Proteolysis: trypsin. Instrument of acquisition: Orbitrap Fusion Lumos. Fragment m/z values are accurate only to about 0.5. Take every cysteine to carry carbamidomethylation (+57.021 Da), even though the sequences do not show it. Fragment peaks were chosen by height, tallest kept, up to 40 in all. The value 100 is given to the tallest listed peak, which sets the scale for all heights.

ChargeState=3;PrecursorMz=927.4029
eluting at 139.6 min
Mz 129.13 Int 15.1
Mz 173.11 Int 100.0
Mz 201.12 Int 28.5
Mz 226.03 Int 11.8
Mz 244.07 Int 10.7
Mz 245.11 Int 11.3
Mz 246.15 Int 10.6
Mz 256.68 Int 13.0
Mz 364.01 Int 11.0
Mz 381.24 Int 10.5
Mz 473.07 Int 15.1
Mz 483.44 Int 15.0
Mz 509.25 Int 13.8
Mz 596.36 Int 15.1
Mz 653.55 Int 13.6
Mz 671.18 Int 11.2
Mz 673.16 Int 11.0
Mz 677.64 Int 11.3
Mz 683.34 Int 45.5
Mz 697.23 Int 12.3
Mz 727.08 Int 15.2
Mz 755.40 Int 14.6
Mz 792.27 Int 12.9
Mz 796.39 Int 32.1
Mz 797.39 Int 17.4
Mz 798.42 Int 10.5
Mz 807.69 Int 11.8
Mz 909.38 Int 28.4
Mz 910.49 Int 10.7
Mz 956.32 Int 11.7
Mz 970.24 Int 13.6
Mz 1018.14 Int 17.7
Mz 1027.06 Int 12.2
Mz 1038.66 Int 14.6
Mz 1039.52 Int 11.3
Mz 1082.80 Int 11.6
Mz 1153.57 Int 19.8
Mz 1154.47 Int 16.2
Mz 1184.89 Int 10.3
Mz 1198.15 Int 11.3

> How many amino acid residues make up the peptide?
24 residues in total.

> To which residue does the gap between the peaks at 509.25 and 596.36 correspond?
Gap of 87.11 observed, consistent with residue mass 87.03 for serine (S).

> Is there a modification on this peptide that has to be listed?
Yep: phosphorylation on S10.

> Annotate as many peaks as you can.
ion	m/z
y4	509.25
y5	596.36
y6	683.34
y7	796.39
y8	909.38
y9	1038.66
y10	1153.57
y13(2+)	755.40
b2	201.12
y18-H3PO4(2+)	1027.06
a2	173.11
y7+i	797.39
y8+i	910.49
y9+i	1039.52
y10+i	1154.47

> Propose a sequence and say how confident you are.
SLNGEEDDES(ph)DQDLDEILSSFSKK
Confidence: 95%
Not ruled out: -